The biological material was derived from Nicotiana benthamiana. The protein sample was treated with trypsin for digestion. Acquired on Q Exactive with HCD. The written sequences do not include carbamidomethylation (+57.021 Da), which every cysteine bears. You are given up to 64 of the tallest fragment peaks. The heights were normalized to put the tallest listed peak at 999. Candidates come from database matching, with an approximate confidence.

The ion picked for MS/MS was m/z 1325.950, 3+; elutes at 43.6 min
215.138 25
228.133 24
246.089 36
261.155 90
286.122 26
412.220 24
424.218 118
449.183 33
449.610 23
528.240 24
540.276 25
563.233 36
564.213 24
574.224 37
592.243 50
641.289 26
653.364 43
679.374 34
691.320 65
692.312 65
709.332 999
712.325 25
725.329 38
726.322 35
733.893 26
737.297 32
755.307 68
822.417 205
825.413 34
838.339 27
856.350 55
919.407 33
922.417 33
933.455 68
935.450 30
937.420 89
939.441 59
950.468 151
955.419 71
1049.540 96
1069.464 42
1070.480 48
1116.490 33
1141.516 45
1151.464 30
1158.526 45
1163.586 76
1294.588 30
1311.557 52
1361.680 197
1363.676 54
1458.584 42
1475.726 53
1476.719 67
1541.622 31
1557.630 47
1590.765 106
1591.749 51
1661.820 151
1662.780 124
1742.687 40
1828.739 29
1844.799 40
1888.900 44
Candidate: M(+15.99)GGTTQYTVNNQM(+15.99)VNATLMNIADNPTNVQLPGMYNK (moderate); M(+15.99)GGTTQYTVNNQMVNATLM(+15.99)NIADNPTNVQLPGMYNK (very weak)
The fragments leave the site open.
Peak annotations (top candidate): y2 at 261.155; y3 at 424.218; y6 at 709.332; y7 at 822.417; y8 at 950.468; y9 at 1049.540; y10 at 1163.586; y12 at 1361.680; y13 at 1475.726; y14 at 1590.765; y17 at 1888.900; b6 at 592.243; b7 at 755.307; b8 at 856.350; b9 at 955.419; b10 at 1069.464; b12 at 1311.557; b13 at 1458.584; y6-NH3 at 692.312; y8-NH3 at 933.455; b6-CH4SO at 528.240; b6-H2O at 574.224; b7-H2O at 737.297; b8-H2O at 838.339; b9-H2O at 937.420; int. TL at 215.138; int. NI at 228.133; int. MN at 246.089; int. PGM at 286.122; int. PTNV at 412.220; int. PGMY at 449.183; int. PTNVQ at 540.276; int. PTNVQL at 653.364; y13 13C at 1476.719